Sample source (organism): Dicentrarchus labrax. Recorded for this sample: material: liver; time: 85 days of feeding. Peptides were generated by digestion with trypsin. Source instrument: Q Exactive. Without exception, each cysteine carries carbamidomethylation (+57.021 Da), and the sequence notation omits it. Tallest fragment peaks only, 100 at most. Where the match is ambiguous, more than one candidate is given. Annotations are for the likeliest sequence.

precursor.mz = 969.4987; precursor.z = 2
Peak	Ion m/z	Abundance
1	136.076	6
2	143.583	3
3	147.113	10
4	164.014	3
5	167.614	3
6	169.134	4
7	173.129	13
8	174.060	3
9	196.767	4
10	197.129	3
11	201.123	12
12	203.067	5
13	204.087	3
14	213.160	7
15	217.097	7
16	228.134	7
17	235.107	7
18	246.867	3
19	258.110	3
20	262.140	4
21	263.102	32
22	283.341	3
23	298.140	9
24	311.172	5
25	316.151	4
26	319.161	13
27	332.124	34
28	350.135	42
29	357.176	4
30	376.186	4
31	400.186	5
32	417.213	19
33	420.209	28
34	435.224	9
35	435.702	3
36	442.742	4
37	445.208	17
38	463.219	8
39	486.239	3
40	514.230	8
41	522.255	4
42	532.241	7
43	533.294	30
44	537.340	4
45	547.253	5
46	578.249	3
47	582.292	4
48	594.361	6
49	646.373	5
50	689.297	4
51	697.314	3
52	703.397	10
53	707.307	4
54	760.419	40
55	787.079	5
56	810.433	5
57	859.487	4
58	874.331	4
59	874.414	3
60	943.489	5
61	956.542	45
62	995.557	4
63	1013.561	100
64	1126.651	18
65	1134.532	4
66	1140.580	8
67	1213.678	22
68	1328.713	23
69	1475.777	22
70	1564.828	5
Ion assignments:
147.11,y1 +K
262.14,y2 +D
319.16,y3 +G
420.21,y4 +T
533.29,y5 +L
646.37,y6 +I
703.40,y7 +G
760.42,y8 +G
859.49,y9 +V
956.54,y10 +P
1013.56,y11 +G
1126.65,y12 +L
1213.68,y13 +S
1328.71,y14 +D
1475.78,y15 +F
263.10,b2 +FD
350.14,b3 +S
463.22,b4 +I
995.56,y11-H2O
332.12,b3-H2O
445.21,b4-H2O
707.31,b6-H2O
235.11,a2
435.22,a4
169.13,int(PV-CO)
173.13,int(SI-CO)
197.13,int(PV)
201.12,int(SI)
203.07,int(DS)
228.13,int(GGI)
298.14,int(DSI-H2O)
311.17,int(GPVG)
316.15,int(DSI)
376.19,int(IFD)
537.34,int(PVGGIL)
Proposed peptide: FDSIFDSLGPVGGILTGDK
ID confidence: secure, 99%
Theoretical neutral mass: 1936.9782 Da; Precursor mass error: +2.4 ppm; Bond coverage: 17 of 18; Order not fixed by the main ion series: F1-D2